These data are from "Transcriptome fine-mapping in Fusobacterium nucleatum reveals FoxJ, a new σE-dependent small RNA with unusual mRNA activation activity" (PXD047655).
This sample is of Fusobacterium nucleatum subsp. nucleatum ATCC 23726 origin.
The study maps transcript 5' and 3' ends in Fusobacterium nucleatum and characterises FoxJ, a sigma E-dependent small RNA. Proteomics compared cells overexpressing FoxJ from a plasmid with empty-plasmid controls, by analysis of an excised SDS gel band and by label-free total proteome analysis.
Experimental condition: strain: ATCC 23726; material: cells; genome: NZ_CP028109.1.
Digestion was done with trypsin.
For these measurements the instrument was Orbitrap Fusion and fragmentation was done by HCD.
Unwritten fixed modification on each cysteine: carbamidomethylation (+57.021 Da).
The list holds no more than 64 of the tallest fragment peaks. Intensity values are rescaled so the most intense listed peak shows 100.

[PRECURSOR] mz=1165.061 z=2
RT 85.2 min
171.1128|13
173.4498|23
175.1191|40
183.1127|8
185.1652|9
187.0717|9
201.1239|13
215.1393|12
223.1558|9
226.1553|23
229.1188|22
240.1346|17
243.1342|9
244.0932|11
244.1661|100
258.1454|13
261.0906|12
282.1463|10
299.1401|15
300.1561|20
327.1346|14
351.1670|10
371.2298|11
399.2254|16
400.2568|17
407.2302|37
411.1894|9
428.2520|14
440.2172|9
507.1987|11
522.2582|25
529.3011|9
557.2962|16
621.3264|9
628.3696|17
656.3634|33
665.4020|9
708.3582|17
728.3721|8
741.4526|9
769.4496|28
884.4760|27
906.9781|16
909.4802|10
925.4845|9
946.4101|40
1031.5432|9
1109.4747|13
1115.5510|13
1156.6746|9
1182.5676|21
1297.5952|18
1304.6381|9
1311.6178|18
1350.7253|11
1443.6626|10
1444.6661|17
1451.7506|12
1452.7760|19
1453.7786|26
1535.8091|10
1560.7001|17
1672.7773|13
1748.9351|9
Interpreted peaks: 244.1661: y2 +PK; 407.2302: y3 +Y; 522.2582: y4 +D; 621.3264: y5 +V; 708.3582: y6 +S; 1297.5952: y12; 1444.6661: y13 +F; 1672.7773: y15 +ID; 258.1454: b2 +KE; 428.2520: b4 +GI; 557.2962: b5 +E; 656.3634: b6 +V; 769.4496: b7 +I; 884.4760: b8 +D; 1031.5432: b9 +F; 226.1553: y2-18; 240.1346: b2-18; 400.2568: a4; 529.3011: a5; 628.3696: a6; 741.4526: a7; 282.1463: internal EGI-18; 300.1561: internal EGI; 399.2254: internal GIEV
Proposed sequence: KEGIEVIDFGTNSTESVDYPK as its M+1 isotope
P(correct): 0.90
PTMs: none
Molecular formula: C102H158N24O38
Bond coverage: 12 of 20
Species: Fusobacterium nucleatum
Observed mass: 2328.107 Da (M+1 peak)
Residues whose order the peaks leave open: K1-E2, G3-I4, G10-E15, P20-K21